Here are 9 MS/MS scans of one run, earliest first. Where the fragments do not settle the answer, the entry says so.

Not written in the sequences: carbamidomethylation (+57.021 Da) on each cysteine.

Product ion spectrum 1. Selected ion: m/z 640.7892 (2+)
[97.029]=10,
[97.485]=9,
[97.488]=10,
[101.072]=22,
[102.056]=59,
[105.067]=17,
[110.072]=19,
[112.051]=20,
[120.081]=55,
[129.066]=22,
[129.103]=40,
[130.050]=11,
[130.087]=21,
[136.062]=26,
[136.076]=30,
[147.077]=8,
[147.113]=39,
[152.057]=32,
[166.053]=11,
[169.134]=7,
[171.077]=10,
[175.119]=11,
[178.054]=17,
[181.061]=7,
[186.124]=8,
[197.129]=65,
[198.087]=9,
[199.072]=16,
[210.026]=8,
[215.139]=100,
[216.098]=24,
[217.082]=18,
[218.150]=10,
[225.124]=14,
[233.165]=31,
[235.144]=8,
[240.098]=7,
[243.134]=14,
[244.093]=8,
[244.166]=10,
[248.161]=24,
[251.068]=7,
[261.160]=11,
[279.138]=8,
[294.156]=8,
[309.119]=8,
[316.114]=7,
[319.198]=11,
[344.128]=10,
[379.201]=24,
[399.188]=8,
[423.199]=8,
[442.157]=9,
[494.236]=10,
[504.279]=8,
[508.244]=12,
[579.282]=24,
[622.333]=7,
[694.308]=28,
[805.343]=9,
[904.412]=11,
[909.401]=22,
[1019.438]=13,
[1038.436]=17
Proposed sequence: EIESQDAEMTK [0.99]
Matched intensity: 41%
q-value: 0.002
Stretches of unproven order: E1-I2, S4-Q5
Assigned peaks:
- y1, 147.113
- y2, 248.161
- y3, 379.201
- y4, 508.244
- y5, 579.282
- y6, 694.308
- y8, 909.401
- y9, 1038.436
- b2, 243.134
- y1-H2O, 129.103
- y1-NH3, 130.087
- y7-NH3, 805.343
- b2-H2O, 225.124
- a1, 102.056
- a2, 215.139
- internal DAE, 316.114
- Imm-Q, 101.072

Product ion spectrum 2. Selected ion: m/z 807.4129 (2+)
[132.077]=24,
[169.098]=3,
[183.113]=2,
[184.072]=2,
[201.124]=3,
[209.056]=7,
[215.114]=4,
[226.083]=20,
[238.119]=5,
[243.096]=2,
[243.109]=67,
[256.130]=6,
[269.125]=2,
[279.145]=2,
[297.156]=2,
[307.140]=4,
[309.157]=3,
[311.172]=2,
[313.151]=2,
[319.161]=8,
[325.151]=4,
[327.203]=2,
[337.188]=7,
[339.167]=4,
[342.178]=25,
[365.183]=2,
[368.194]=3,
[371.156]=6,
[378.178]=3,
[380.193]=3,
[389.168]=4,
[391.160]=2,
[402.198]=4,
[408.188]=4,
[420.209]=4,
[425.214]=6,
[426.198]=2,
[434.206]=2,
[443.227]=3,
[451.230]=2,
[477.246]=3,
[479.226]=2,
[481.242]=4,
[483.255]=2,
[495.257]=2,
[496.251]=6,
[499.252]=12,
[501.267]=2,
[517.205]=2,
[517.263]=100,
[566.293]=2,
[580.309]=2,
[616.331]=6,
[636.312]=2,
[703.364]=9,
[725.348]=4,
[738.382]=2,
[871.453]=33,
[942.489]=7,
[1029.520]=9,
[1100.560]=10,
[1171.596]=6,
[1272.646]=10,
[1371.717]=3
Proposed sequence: NQVTAASAPASVPTGDK [0.99]
Matched intensity: 76%
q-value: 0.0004
Stretches of unproven order: N1-Q2, P9-A10, G15-K17
Assigned peaks:
- y3, 319.161
- y4, 420.209
- y5, 517.263
- y6, 616.331
- y7, 703.364
- y9, 871.453
- y10, 942.489
- y11, 1029.520
- y12, 1100.560
- y13, 1171.596
- y14, 1272.646
- y15, 1371.717
- b2, 243.109
- b3, 342.178
- b4, 443.227
- y4-H2O, 402.198
- y5-H2O, 499.252
- b2-NH3, 226.083
- b3-NH3, 325.151
- b4-H2O, 425.214
- b4-NH3, 426.198
- b5-H2O, 496.251
- a2, 215.114
- internal AP, 169.098
- internal VT-H2O, 183.113
- internal VT, 201.124
- internal SAP-H2O, 238.119
- internal SAP, 256.130
- internal PTGD, 371.156

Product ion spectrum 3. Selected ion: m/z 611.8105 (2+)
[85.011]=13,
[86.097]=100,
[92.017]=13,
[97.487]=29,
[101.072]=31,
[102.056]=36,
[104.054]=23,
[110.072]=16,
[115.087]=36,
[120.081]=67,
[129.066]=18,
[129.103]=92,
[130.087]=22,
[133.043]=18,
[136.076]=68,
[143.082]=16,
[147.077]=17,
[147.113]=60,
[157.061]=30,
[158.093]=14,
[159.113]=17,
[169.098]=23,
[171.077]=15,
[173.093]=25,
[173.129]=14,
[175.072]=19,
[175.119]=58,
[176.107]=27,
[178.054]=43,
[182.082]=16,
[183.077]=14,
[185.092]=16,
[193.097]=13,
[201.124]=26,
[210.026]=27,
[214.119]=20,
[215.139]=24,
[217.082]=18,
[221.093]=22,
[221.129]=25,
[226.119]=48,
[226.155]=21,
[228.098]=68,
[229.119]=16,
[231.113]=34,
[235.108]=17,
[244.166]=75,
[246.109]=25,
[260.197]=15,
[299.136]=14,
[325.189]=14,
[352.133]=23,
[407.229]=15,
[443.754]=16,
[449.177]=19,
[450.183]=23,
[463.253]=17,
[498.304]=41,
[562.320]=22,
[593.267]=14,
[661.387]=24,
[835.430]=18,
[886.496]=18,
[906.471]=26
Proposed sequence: SSAAATAWQTTK [0.90]
Matched intensity: 23%
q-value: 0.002
Stretches of unproven order: T6-T11
Assigned peaks:
- y1, 147.113
- y7, 835.430
- y8, 906.471
- b2, 175.072
- b3, 246.109
- y1-H2O, 129.103
- y1-NH3, 130.087
- b2-H2O, 157.061
- b3-H2O, 228.098
- b4-H2O, 299.136
- a2, 147.077
- Imm-Q, 101.072

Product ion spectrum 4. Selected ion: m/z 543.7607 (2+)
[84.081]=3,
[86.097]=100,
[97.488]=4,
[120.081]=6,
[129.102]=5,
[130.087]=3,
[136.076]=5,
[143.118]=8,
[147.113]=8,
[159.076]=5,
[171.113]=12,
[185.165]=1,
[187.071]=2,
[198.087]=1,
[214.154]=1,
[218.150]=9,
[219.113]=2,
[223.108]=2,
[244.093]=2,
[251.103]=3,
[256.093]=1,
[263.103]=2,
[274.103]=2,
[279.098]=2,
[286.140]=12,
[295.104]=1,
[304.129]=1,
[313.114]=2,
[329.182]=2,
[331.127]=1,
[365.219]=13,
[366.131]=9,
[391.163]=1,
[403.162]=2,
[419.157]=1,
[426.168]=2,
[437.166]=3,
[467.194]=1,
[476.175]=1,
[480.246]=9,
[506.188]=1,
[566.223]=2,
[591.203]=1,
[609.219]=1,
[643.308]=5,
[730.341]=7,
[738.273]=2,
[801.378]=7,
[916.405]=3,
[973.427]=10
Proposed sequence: LGDASYDFAK [0.99]
Matched intensity: 91%
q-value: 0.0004
Stretches of unproven order: none
Assigned peaks:
- y1, 147.113
- y2, 218.150
- y3, 365.219
- y4, 480.246
- y5, 643.308
- y6, 730.341
- y7, 801.378
- y8, 916.405
- y9, 973.427
- b2, 171.113
- b3, 286.140
- y1-H2O, 129.102
- y1-NH3, 130.087
- a2, 143.118
- internal AS, 159.076
- internal DA, 187.071
- internal FA, 219.113
- internal SY-CO, 223.108
- internal GDA, 244.093
- internal SY, 251.103
- internal DAS-H2O, 256.093
- internal DF, 263.103
- internal DAS, 274.103
- internal YD, 279.098
- internal GDAS, 331.127
- internal SYD, 366.131
- internal YDF, 426.168
- internal DASY, 437.166
- Imm-K-NH3, 84.081
- Imm-L/I, 86.097
- Imm-F, 120.081
- Imm-Y, 136.076

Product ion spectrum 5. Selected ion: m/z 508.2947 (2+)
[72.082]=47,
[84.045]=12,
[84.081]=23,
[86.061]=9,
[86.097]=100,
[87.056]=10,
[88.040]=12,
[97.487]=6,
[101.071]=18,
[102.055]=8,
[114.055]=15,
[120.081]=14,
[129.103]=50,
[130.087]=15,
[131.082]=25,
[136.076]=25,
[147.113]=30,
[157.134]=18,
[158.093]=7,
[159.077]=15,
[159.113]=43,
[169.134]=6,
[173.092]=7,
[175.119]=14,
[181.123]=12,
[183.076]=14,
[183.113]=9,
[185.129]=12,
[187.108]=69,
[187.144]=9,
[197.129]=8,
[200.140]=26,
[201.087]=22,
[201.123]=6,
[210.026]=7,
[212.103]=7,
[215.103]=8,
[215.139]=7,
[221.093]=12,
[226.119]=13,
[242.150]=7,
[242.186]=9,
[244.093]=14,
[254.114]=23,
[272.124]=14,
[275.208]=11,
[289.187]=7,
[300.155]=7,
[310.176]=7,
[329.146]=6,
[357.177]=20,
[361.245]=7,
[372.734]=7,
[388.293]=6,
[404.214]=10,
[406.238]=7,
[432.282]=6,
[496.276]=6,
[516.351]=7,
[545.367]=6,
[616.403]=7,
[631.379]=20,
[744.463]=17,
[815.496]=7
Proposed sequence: EALDAAGIKK [0.75]
Assigned peaks:
- y1, 147.113
- y2, 275.208
- y3, 388.293
- y5, 516.351
- y8, 815.496
- b2, 201.087
- y1-H2O, 129.103
- y1-NH3, 130.087
- b2-H2O, 183.076
- a1, 102.055
- a2, 173.092
- internal AGI, 242.150
- internal ALD, 300.155
- Imm-E-H2O, 84.045
- Imm-K-NH3, 84.081
- Imm-L/I, 86.097
- Imm-D, 88.040

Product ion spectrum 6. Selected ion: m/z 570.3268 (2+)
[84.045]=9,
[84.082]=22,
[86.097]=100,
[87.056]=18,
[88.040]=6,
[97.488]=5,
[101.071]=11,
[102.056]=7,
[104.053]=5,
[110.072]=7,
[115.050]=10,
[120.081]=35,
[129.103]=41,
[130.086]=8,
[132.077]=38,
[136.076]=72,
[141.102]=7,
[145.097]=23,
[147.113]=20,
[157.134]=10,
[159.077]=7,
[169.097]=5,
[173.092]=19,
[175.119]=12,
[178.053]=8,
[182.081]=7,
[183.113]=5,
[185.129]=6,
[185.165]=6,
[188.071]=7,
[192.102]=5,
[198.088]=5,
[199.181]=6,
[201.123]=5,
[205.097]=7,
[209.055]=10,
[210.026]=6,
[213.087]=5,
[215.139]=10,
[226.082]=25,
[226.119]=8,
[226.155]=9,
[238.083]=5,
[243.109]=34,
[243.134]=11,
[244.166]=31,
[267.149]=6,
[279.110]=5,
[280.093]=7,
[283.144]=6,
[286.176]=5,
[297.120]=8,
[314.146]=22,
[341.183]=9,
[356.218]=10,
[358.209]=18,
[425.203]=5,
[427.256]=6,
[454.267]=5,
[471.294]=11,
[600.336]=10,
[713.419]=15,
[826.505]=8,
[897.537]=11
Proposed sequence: NQAILEINPK [0.99]
Matched intensity: 53%
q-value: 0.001
Stretches of unproven order: N1-Q2
Assigned peaks:
- y1, 147.113
- y2, 244.166
- y3, 358.209
- y4, 471.294
- y5, 600.336
- y6, 713.419
- y7, 826.505
- y8, 897.537
- b2, 243.109
- b3, 314.146
- y1-H2O, 129.103
- y1-NH3, 130.086
- y2-H2O, 226.155
- y3-NH3, 341.183
- y4-NH3, 454.267
- b2-NH3, 226.082
- b3-NH3, 297.120
- a1, 87.056
- internal ILE, 356.218
- internal AILE, 427.256
- Imm-E-H2O, 84.045
- Imm-K-NH3, 84.082
- Imm-L/I, 86.097
- Imm-Q, 101.071
- Imm-E, 102.056

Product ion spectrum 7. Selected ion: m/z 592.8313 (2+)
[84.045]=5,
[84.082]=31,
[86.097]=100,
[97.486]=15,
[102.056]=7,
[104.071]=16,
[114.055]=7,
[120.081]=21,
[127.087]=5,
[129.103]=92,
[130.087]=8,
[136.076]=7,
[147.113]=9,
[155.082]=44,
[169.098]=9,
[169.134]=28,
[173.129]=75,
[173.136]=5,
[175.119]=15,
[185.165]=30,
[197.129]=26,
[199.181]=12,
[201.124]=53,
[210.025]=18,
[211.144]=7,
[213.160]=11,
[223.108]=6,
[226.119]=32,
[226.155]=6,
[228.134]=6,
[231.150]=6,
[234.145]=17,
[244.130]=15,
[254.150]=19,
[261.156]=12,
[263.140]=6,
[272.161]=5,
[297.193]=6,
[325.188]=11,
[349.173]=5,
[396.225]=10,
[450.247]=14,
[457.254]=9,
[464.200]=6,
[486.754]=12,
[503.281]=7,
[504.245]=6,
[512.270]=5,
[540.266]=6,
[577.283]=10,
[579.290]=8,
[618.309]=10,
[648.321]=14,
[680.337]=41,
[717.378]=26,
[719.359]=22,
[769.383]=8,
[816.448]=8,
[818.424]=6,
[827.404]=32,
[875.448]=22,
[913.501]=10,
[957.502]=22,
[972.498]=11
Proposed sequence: VLPGVAALDDSK [0.99]
Matched intensity: 40%
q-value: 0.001
Stretches of unproven order: V1-L2
Assigned peaks:
- y1, 147.113
- y2, 234.145
- y3, 349.173
- y4, 464.200
- y5, 577.283
- y6, 648.321
- y7, 719.359
- y8, 818.424
- y9, 875.448
- y10, 972.498
- y10++, 486.754
- b2, 213.160
- y1-H2O, 129.103
- y1-NH3, 130.087
- a2, 185.165
- internal GVA, 228.134
- internal PGV, 254.150
- internal PGVA, 325.188
- internal PGVAA, 396.225
- Imm-K-NH3, 84.082
- Imm-L/I, 86.097

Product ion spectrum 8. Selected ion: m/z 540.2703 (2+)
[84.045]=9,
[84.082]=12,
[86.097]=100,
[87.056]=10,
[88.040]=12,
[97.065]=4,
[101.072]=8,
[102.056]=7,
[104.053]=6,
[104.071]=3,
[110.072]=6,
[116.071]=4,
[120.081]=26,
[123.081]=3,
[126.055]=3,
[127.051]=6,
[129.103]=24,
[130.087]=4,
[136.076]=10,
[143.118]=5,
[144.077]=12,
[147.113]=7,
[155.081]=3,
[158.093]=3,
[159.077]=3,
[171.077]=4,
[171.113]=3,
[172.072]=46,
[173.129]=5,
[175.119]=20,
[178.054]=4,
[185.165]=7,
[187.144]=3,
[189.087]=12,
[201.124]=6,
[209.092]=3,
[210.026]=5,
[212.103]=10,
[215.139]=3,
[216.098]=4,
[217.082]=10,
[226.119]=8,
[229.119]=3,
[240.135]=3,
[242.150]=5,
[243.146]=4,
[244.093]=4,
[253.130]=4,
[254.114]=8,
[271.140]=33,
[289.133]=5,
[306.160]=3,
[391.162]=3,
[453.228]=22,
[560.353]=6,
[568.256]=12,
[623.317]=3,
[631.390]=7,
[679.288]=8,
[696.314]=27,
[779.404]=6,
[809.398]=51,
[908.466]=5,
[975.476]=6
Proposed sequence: NGVIQDFMR [0.99]
Matched intensity: 67%
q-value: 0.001
Stretches of unproven order: N1-G2
Assigned peaks:
- y1, 175.119
- y2, 306.160
- y3, 453.228
- y4, 568.256
- y5, 696.314
- y6, 809.398
- y7, 908.466
- b2, 172.072
- b3, 271.140
- y1-NH3, 158.093
- y2-NH3, 289.133
- y5-NH3, 679.288
- b3-H2O, 253.130
- b3-NH3, 254.114
- a1, 87.056
- a2, 144.077
- a3, 243.146
- internal QD-CO, 216.098
- internal IQ, 242.150
- internal QD, 244.093
- internal QDF, 391.162
- Imm-Q-NH3, 84.045
- Imm-L/I, 86.097
- Imm-D, 88.040
- Imm-Q, 101.072
- Imm-M, 104.053
- Imm-F, 120.081

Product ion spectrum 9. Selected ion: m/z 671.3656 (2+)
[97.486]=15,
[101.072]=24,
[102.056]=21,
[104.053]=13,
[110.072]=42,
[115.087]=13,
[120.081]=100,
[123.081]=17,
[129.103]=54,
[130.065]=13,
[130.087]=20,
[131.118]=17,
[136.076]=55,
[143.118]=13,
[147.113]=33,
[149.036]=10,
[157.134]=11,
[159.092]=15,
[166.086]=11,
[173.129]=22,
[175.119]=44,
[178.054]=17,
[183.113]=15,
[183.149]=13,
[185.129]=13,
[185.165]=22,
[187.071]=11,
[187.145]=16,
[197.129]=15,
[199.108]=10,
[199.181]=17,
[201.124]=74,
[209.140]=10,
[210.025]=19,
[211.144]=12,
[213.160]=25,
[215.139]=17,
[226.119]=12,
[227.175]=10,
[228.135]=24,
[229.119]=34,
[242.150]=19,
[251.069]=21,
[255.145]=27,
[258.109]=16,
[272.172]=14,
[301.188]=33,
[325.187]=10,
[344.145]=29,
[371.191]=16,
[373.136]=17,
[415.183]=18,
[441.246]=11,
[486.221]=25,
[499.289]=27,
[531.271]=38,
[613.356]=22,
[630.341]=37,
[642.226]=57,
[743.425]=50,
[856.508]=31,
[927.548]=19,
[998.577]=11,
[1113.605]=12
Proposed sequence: DIDAAILVGAMPR [0.99]
Matched intensity: 35%
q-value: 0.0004
Stretches of unproven order: D1-I2, G9-M11
Assigned peaks:
- y1, 175.119
- y2, 272.172
- y5, 531.271
- y6, 630.341
- y7, 743.425
- y8, 856.508
- y9, 927.548
- y10, 998.577
- y11, 1113.605
- b2, 229.119
- b3, 344.145
- b4, 415.183
- b5, 486.221
- y2-NH3, 255.145
- a2, 201.124
- internal VGA, 228.135
- internal DAA, 258.109
- internal IDAA, 371.191
- Imm-M, 104.053

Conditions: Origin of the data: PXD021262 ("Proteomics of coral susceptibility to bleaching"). The sample: organism: Montipora capitata; material: coral tissue and skeletal matrix. The digest was prepared with trypsin. Spectra were acquired by HCD fragmentation; the instrument was Q Exactive.